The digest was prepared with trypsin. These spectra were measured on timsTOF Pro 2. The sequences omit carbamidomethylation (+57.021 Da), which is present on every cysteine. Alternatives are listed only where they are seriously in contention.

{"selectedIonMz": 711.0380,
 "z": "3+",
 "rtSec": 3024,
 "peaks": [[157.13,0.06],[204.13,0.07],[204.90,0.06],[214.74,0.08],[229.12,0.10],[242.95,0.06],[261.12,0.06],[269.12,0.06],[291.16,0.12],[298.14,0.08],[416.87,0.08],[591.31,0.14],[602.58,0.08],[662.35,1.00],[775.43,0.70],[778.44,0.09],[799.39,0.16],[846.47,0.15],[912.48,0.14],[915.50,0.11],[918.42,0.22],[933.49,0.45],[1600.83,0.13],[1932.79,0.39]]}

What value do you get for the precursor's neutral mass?
Take the m/z, subtract 1.00728, multiply what remains by 3, and you get 2130.092 Da.

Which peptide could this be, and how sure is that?
LDSLNQQIGTQSAIAQTASGK, probability 0.99

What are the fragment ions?
204.13  y2
229.12  b2
291.16  y3
298.14  b3-H2O
591.31  y6
662.35  y7
775.43  y8
799.39  b7
846.47  y9
912.48  b8
933.49  y10

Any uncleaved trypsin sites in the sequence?
No site was missed.

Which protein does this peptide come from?
Trichocyst matrix protein (GSPATT00023679001, A0E5D5), residues 279 to 299 (other genes whose proteins hold it: 1).

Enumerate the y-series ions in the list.
y2, y3, y6, y7, y8, y9 and y10.

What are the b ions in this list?
b2, b7 and b8.